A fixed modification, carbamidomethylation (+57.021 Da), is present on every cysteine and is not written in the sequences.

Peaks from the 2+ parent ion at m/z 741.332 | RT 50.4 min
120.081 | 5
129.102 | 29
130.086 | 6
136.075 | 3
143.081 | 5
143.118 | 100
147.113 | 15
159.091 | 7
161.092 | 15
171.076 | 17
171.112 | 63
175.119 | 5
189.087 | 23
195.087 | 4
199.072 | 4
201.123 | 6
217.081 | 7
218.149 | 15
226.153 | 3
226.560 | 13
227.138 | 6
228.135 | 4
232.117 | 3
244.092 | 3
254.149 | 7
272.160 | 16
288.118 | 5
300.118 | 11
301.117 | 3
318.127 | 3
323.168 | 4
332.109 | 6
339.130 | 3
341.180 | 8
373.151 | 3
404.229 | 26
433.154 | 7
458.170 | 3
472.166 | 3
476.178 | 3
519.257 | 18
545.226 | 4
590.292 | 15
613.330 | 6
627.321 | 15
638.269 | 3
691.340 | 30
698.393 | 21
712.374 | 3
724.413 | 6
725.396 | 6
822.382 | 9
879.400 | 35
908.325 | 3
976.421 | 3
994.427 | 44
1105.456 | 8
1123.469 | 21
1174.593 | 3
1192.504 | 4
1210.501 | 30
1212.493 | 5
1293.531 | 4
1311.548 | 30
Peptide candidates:
- AVTSEDGMTADWAK (99%)
Mods: none; Matched intensity: 81%; Backbone bonds with an ion: 12 of 13; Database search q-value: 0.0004; Precursor neutral mass: 1480.649 Da; Order taken from the database: A1-V2
Fragment ions: y_1 +K 147.11, y_2 +A 218.15, y_3 +W 404.23, y_4 +D 519.26, y_5 +A 590.29, y_6 +T 691.34, y_7 +M 822.38, y_8 +G 879.40, y_9 +D 994.43, y_10 +E 1123.47, y_11 +S 1210.50, y_12 +T 1311.55, b_2 +AV 171.11, b_3 +T 272.16, y_1-H2O 129.10, y_1-NH3 130.09, y_2-NH3 201.12, y_9-H2O 976.42, y_10-H2O 1105.46, y_12-H2O 1293.53, b_3-H2O 254.15, b_4-H2O 341.18, a_2 143.12, TS-CO internal 161.09, TS-H2O internal 171.08, TS internal 189.09, SE-H2O internal 199.07, SE internal 217.08, TAD internal 288.12, TSE-H2O internal 300.12, TSE internal 318.13, SED internal 332.11, ADW internal 373.15, TSED internal 433.15, imm(W) 159.09

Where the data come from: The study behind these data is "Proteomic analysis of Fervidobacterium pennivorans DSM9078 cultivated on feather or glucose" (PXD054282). Species sampled: Fervidobacterium pennivorans DSM 9078. Sample details: strain: DSM 9078; genome: CP003260. Enzyme used for proteolysis: trypsin. Instrument of acquisition: Orbitrap Exploris 480.